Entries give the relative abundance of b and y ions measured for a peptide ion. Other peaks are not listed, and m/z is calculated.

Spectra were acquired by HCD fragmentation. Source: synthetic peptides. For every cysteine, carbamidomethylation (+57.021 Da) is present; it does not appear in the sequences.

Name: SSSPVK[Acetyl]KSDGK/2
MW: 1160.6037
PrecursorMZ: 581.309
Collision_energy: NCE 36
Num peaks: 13
147.113 340 y1
175.071 170 b2
204.134 699 y2
319.161 60 y3
406.193 290 y4
450.761 999 y8++
494.277 260 y9++
534.288 300 y5
704.394 619 y6
803.462 310 y7
900.515 619 y8
958.484 50 b9
987.547 140 y9

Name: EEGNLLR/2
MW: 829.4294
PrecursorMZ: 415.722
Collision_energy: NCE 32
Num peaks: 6
175.119 699 y1
288.203 400 y2
401.287 420 y3
515.330 130 y4
572.352 999 y5
701.394 150 y6

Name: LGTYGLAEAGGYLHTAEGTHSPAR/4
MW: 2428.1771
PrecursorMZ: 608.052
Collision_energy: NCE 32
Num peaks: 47
171.113 659 b2
175.119 120 y1
272.160 430 b3
284.154 200 y5++
334.677 20 y6++
343.209 350 y3
363.188 130 y7++
388.523 90 y11+++
426.218 50 y12+++
427.709 30 y8++
430.241 380 y4
435.224 40 b4
463.228 60 y9++
480.572 40 y13+++
492.245 90 b5
499.580 50 y14+++
513.752 210 y10++
518.587 240 y15+++
542.266 460 y16+++
567.300 150 y5
582.281 579 y11++
585.280 170 y17+++
608.959 420 y18+++
638.823 230 y12++
646.654 80 y19+++
665.661 110 y20+++
668.347 40 y6
676.366 20 b7
720.015 40 y21+++
720.355 180 y13++
725.369 170 y7
748.866 200 y14++
777.376 889 y15++
788.394 20 b16++
805.409 30 b8
812.895 999 y16++
854.411 110 y8
877.416 490 y17++
912.935 639 y18++
925.449 180 y9
969.477 70 y19++
990.489 10 b11
997.988 180 y20++
1026.496 260 y10
1079.519 20 y21++
1163.555 160 y11
1276.639 40 y12

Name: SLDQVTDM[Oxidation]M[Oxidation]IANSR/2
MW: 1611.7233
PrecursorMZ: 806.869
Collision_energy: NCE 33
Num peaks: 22
175.119 179 y1
201.123 924 b2
262.151 313 y2
316.150 552 b3
376.194 462 y3
427.697 15 y7++
444.209 537 b4
447.231 865 y4
485.210 30 y8++
535.734 45 y9++
543.277 194 b5
560.315 268 y5
585.268 30 y10++
644.325 45 b6
707.350 179 y6
854.386 239 y7
969.413 298 y8
1053.423 75 b9
1070.460 999 y9
1169.529 298 y10
1297.588 30 y11
1412.615 45 y12

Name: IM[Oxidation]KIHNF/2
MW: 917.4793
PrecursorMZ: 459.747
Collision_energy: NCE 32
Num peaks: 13
166.086 400 y1
261.127 180 b2
280.129 280 y2
320.186 40 b5++
377.207 130 b6++
389.222 110 b3
403.205 370 y6++
417.188 739 y3
502.306 130 b4
530.272 280 y4
639.365 100 b5
658.367 999 y5
805.403 639 y6

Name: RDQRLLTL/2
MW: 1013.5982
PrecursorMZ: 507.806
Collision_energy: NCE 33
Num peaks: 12
132.102 180 y1
233.150 450 y2
272.135 919 b2
278.651 290 b4++
335.193 120 b5++
391.735 290 b6++
400.194 40 b3
442.259 300 b7++
556.295 40 b4
615.419 50 y5
743.477 999 y6
858.504 170 y7

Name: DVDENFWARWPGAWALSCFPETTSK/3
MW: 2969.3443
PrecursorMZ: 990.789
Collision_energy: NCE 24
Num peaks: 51
147.113 30 y1
215.103 60 b2
234.145 60 y2
330.130 80 b3
335.193 60 y3
436.240 100 y4
459.172 50 b4
485.221 30 y8++
528.737 30 y9++
567.254 50 b9++
573.215 60 b5
585.279 70 y10++
620.798 30 y11++
660.294 40 b10++
662.336 569 y6
708.820 30 b11++
713.837 100 y12++
720.284 170 b6
737.331 40 b12++
772.849 260 b13++
809.404 350 y7
826.393 380 y15++
865.889 310 b14++
901.408 589 b15++
906.363 60 b7
919.433 140 y16++
957.950 200 b16++
969.435 470 y8
977.400 50 b8
997.483 240 y17++
1001.466 80 b17++
1033.002 250 y18++
1056.467 999 y9
1081.481 30 b18++
1126.041 320 y19++
1133.501 220 b9
1155.015 20 b19++
1169.551 589 y10
1199.576 100 y20++
1240.588 300 y11
1256.597 80 y21++
1319.580 410 b10
1321.118 30 y22++
1378.632 100 y23++
1426.667 150 y12
1473.655 30 b12
1544.692 180 b13
1554.726 40 y14
1651.778 40 y15
1730.771 40 b14
1801.808 50 b15

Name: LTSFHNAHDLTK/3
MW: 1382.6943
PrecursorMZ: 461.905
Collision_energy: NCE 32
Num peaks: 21
147.113 370 y1
215.139 300 b2
248.160 529 y2
307.169 30 y5++
361.245 320 y3
399.709 40 y7++
454.722 20 b8++
468.238 999 y8++
476.271 250 y4
512.236 190 b9++
541.773 350 y9++
568.778 10 b10++
585.289 719 y10++
586.298 100 b5
613.330 230 y5
635.812 769 y11++
684.367 280 y6
798.410 619 y7
935.469 260 y8
1023.464 110 b9
1082.538 40 y9

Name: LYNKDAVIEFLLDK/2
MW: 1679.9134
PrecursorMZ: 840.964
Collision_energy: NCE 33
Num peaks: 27
147.113 531 y1
262.140 999 y2
277.155 687 b2
375.224 718 y3
391.198 312 b3
488.308 406 y4
519.293 94 b4
523.779 94 b9++
597.314 94 b10++
634.320 281 b5
635.376 468 y5
645.869 219 y11++
702.890 375 y12++
705.357 187 b6
764.419 437 y6
784.422 219 y13++
804.425 281 b7
877.503 624 y7
917.509 219 b8
976.571 343 y8
1046.552 187 b9
1047.609 562 y9
1162.635 843 y10
1193.620 156 b10
1290.730 250 y11
1306.704 62 b11
1404.773 219 y12